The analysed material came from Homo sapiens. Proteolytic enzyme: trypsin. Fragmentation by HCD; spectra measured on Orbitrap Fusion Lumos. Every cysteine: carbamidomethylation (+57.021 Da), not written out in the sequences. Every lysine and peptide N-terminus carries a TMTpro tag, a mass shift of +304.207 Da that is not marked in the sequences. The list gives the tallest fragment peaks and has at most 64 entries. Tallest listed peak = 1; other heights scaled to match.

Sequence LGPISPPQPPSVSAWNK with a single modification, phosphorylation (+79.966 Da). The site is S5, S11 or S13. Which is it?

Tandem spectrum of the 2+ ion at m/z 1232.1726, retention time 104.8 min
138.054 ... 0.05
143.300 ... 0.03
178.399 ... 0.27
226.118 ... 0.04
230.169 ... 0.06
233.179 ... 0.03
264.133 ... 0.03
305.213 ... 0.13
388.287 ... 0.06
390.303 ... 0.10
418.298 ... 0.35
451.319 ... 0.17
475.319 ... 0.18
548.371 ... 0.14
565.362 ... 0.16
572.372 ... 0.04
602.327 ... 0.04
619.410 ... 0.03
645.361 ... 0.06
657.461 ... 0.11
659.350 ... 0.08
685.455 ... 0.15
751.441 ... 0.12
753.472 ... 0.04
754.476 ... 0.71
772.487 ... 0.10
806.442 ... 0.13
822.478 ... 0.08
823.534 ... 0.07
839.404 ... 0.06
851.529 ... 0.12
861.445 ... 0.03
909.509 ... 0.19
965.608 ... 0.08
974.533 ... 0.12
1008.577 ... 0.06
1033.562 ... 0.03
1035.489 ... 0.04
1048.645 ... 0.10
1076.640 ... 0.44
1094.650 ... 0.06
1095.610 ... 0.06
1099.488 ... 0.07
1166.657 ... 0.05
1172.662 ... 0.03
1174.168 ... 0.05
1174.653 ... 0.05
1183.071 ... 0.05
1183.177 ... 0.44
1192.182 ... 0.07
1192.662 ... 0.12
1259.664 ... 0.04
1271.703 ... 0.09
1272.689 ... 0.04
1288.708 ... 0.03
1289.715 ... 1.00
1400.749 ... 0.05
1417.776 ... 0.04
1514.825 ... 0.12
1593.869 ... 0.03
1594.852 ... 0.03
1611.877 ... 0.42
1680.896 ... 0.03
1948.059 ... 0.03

The modified site is S5, giving LGPIS(+79.97)PPQPPSVSAWNK. The signal assigned to y(12)++ at 806.442, y(9) at 1289.715 and y(12) at 1611.877 is compatible with S5 and not with S11. Agreement with y(5) at 909.509, y(9) at 1289.715 and y(12) at 1611.877 is found for S5 but not for S13.

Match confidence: secure, 99%
Matched peaks:
* 451.319 = y(1)
* 565.362 = y(2)
* 751.441 = y(3)
* 822.478 = y(4)
* 909.509 = y(5)
* 1008.577 = y(6)
* 1095.610 = y(7)
* 1192.662 = y(8)
* 1289.715 = y(9)
* 645.361 = y(9)++
* 1417.776 = y(10)
* 1514.825 = y(11)
* 1611.877 = y(12)
* 806.442 = y(12)++
* 418.298 = b(1)
* 475.319 = b(2)
* 572.372 = b(3)
* 685.455 = b(4)
* 1174.653 = y(8)-H2O
* 1271.703 = y(9)-H2O
* 1272.689 = y(9)-NH3
* 1400.749 = y(10)-NH3
* 1593.869 = y(12)-H2O
* 1594.852 = y(12)-NH3
* 1680.896 = y(13)-H3PO4
* 1948.059 = y(16)-H3PO4
* 974.533 = y(16)-H3PO4++
* 754.476 = b(5)-H3PO4
* 851.529 = b(6)-H3PO4
* 1076.640 = b(8)-H3PO4
* 390.303 = a(1)
* 657.461 = a(4)
* 1183.177 = precursor-H3PO4++
* 226.118 = int. PQ
* 305.213 = intact tag